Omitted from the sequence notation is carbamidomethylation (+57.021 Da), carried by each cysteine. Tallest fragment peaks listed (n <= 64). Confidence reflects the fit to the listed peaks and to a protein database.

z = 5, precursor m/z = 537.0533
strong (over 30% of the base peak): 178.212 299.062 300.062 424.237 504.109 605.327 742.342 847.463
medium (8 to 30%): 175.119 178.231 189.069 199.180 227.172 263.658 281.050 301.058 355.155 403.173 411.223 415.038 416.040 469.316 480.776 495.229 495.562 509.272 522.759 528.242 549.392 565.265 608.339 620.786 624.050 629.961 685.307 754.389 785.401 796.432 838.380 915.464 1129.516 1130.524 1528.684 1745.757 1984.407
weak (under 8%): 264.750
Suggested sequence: GMPPQSVVCK(+114.04)PQEPGHFYSEHR
How sure: good, 90%
Modified residues: a diglycine remnant of ubiquitin on K10
Chemical formula: C116H173N35O35S2
Matched intensity: 29%
Cleavages seen: 6 of 21
From protein: Angiomotin (AMOT, Q4VCS5)
Residues: 246-267
Organism: Homo sapiens
Residues the ladder does not order: G1-M2, P3-K10, P11-E13, P14-H16, F17-Y18, S19-H21
Peak assignments: y1 at 175.119, b2 at 189.069, y12^3+ at 495.229, y12^3+ isotope at 495.562, internal PPQSV at 509.272, y4 at 528.242, y9^2+ at 565.265, internal PPQSVV at 608.339, y10-H2O^2+ at 620.786, y11-NH3^2+ at 685.307, y12^2+ at 742.342, y6 at 838.380, y9 at 1129.516, y9 isotope at 1130.524

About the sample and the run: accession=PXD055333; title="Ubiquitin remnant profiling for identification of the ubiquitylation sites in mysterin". The sample was prepared from Homo sapiens. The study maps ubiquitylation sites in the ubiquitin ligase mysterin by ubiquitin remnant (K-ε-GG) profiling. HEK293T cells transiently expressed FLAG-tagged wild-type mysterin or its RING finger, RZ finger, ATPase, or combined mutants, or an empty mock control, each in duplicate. Recorded for this sample: strain: HEK293T; material: cells; extract: K-ε-GG ubiquitin remnant peptide enrichment. The digest was prepared with trypsin. The measurements used Orbitrap Fusion Lumos as the mass spectrometer and HCD for fragmentation.